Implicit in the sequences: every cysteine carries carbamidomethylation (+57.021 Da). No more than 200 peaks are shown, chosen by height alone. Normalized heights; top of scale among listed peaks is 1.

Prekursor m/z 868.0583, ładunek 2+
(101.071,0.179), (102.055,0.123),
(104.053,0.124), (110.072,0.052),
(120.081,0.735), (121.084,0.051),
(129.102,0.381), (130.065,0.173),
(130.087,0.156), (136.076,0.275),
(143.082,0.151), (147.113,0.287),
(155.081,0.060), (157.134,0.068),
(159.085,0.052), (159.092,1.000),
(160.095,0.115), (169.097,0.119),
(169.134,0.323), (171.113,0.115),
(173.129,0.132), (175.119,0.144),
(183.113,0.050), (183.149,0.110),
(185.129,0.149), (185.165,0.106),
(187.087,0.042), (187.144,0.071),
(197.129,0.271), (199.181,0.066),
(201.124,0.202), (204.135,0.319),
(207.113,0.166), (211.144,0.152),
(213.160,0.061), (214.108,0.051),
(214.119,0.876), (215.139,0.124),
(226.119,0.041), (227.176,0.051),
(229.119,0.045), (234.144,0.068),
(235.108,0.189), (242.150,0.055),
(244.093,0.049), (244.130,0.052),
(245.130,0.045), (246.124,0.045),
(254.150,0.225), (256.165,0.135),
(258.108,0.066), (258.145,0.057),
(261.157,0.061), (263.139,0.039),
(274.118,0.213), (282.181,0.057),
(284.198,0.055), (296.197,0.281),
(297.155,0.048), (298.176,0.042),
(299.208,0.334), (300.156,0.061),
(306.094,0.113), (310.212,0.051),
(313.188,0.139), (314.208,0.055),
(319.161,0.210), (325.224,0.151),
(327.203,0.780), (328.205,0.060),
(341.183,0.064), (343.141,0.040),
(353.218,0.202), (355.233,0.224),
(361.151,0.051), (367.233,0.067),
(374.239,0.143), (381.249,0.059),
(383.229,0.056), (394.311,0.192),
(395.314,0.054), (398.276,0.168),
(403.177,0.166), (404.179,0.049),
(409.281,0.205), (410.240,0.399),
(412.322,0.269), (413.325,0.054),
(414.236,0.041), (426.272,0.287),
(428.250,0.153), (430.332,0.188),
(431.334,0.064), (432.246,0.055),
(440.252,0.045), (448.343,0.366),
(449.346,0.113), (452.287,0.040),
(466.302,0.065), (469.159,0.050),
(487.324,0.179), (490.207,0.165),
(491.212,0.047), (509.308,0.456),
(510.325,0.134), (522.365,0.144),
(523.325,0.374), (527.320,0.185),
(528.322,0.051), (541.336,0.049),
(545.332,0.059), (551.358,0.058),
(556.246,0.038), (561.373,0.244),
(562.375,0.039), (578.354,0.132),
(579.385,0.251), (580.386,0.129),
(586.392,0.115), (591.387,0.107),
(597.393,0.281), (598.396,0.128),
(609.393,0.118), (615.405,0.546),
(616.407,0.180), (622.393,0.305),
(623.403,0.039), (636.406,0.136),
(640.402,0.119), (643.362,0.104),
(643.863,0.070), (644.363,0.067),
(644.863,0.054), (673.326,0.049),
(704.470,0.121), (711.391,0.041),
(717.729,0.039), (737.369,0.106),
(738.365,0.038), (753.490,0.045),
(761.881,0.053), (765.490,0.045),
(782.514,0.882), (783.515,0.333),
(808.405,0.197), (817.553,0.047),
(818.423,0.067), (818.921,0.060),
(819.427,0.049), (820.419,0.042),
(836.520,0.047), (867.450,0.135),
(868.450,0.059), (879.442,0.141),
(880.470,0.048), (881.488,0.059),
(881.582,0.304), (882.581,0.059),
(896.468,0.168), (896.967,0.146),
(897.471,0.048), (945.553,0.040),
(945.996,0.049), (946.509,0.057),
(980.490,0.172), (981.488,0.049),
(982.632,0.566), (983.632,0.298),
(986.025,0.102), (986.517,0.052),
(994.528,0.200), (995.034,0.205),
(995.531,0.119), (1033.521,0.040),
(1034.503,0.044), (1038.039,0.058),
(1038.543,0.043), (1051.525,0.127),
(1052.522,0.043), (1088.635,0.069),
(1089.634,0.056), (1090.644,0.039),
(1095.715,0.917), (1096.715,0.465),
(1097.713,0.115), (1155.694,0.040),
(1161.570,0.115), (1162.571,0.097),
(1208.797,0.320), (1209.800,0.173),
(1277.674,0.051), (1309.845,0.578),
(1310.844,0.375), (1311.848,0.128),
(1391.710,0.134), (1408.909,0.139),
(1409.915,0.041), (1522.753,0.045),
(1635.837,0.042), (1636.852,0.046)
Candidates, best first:
1. AAALVTIITVPVVLLNK - 99%
Molecular formula: C82H147N19O21
Monoisotopic mass: 1734.1019 Da
From protein: Dipeptidyl peptidase 4 (DPP4, P27487)
Location: 14-30
Neutral mass: 1734.102 Da
Residues whose order the peaks leave open: P11-V12
What each peak is: 129.102 -> y1-H2O; 130.087 -> y1-NH3; 143.082 -> b2; 147.113 -> y1; 214.119 -> b3; 244.130 -> y2-NH3; 256.165 -> internal AAL; 261.157 -> y2; 284.198 -> internal ALV; 296.197 -> internal VPV; 298.176 -> internal TVP; 299.208 -> a4; 314.208 -> internal LVT; 327.203 -> b4; 328.205 -> b4 M+1; 355.233 -> internal AALV; 374.239 -> y3; 398.276 -> a5; 409.281 -> internal PVVL; 426.272 -> b5; 487.324 -> y4; 509.308 -> b6-H2O; 522.365 -> internal PVVLL; 527.320 -> b6; 528.322 -> b6 M+1; 586.392 -> y5; 622.393 -> b7-H2O; 636.406 -> internal PVVLLN; 640.402 -> b7; 753.490 -> b8; 765.490 -> y7-NH3; 782.514 -> y7; 783.515 -> y7 M+1; 836.520 -> b9-H2O; 881.582 -> y8; 882.581 -> y8 M+1; 982.632 -> y9; 983.632 -> y9 M+1; 1095.715 -> y10; 1096.715 -> y10 M+1; 1097.713 -> y10 M+2; 1208.797 -> y11; 1209.800 -> y11 M+1; 1309.845 -> y12; 1310.844 -> y12 M+1; 1311.848 -> y12 M+2; 1408.909 -> y13; 1409.915 -> y13 M+1

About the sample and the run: The sample analysed here came from Homo sapiens. Conditions of this sample: material: kidney tissue; method: LC-MS/MS, Q Exactive HF. Which fragmentation method? HCD.